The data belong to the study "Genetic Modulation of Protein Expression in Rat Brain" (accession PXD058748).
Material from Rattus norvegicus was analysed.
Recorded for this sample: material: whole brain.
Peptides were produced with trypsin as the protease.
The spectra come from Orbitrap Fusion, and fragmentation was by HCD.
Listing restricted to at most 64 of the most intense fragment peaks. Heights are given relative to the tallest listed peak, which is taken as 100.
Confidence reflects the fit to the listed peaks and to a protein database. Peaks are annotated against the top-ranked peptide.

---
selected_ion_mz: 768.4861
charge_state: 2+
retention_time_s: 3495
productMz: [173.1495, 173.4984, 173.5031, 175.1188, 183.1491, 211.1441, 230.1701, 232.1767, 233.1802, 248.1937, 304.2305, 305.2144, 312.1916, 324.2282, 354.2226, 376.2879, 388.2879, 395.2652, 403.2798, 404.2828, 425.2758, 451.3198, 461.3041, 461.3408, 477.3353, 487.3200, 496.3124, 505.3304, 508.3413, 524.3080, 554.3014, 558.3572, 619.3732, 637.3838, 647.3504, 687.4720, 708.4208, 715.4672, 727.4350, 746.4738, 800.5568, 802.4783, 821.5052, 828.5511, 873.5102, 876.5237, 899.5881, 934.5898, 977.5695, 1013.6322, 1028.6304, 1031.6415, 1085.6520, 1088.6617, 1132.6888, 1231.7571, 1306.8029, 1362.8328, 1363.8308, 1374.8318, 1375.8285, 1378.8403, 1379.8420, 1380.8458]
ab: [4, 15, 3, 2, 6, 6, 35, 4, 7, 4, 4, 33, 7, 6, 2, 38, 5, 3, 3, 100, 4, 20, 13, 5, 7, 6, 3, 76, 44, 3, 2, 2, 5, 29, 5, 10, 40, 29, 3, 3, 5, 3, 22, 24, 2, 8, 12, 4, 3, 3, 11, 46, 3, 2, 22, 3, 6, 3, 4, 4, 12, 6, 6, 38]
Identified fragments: 451.3198 y1, 508.3413 y2, 637.3838 y3, 708.4208 y4, 821.5052 y5, 934.5898 y6, 1031.6415 y7, 1132.6888 y8, 404.2828 b1, 505.3304 b2, 715.4672 b4, 828.5511 b5, 899.5881 b6, 1028.6304 b7, 1085.6520 b8, 619.3732 y3-H2O, 1013.6322 y7-H2O, 487.3200 b2-H2O, 376.2879 a1, 477.3353 a2, 687.4720 a4, 800.5568 a5, 183.1491 int PL-CO, 211.1441 int PL, 312.1916 int TPL, 324.2282 int PLL, 395.2652 int PLLA, 425.2758 int TPLL, 524.3080 int PLLAE, 305.2144 whole tag
What it could be:
* [TMTpro]-VTPLLAEGK[TMTpro] (0.99)
Mods: a TMTpro tag on the N-terminus and a TMTpro tag on K9
Elemental formula: C58[13C]14H124N12[15N]4O19
Intensity explained: 74%
Cleavages seen: 8 of 8
From protein: Erythrocyte membrane protein band 4.1-like 2 (Epb41l2, A0A0G2K162)
Order taken from the database: none